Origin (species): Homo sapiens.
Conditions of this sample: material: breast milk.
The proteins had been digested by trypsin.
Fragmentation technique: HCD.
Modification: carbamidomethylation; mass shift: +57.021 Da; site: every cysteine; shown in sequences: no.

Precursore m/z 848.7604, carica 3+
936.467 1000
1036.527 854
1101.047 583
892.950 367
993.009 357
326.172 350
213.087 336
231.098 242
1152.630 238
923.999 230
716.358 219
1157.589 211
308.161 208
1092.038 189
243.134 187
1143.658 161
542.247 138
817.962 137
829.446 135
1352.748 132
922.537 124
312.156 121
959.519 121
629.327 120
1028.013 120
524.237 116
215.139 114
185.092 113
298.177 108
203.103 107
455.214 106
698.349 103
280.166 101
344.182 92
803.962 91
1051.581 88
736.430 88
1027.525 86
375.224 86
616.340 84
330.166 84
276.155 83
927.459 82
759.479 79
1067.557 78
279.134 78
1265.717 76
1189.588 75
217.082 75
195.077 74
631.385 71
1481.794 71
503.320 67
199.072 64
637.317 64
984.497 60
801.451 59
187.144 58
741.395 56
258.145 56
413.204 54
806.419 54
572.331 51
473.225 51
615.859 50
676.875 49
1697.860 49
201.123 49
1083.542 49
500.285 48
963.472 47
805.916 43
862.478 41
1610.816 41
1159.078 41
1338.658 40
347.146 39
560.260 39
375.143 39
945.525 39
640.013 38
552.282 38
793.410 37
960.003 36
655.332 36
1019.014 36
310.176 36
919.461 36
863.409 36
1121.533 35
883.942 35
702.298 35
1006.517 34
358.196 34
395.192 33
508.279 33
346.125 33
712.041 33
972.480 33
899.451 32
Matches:
#1 ETIESLSSSEESITEYKQKVEK (0.99)
Formula: C108H178N26O44; Calculated mass: 2543.2490 Da; Error: +4.1 ppm; Protein: Beta-casein (CSN2, P05814); Protein positions: 17-38; Measured neutral mass: 2543.259 Da; Residues the ladder does not order: E1-T2, E21-K22
Assignments:
276.16 → y2
375.22 → y3
503.32 → y4
631.39 → y5
759.48 → y6
922.54 → y7
1051.58 → y8
1152.63 → y9
1265.72 → y10
1352.75 → y11
676.88 → y11(2+)
1481.79 → y12
741.40 → y12(2+)
805.92 → y13(2+)
1697.86 → y14
892.95 → y15(2+)
936.47 → y16(2+)
993.01 → y17(2+)
1036.53 → y18(2+)
1101.05 → y19(2+)
1157.59 → y20(2+)
231.10 → b2
344.18 → b3
473.23 → b4
560.26 → b5
258.15 → y2-H2O
358.20 → y3-NH3
883.94 → y15-H2O(2+)
927.46 → y16-H2O(2+)
984.50 → y17-NH3(2+)
1027.53 → y18-H2O(2+)
1028.01 → y18-NH3(2+)
1092.04 → y19-H2O(2+)
213.09 → b2-H2O
326.17 → b3-H2O
455.21 → b4-H2O
542.25 → b5-H2O
655.33 → b6-H2O
203.10 → a2
187.14 → internal TI-CO
199.07 → internal ES-H2O
201.12 → internal SL
215.14 → internal TI
217.08 → internal ES
243.13 → internal IE
312.16 → internal IES-H2O
330.17 → internal IES
346.13 → internal SEE
806.42 → y13(2+) 13C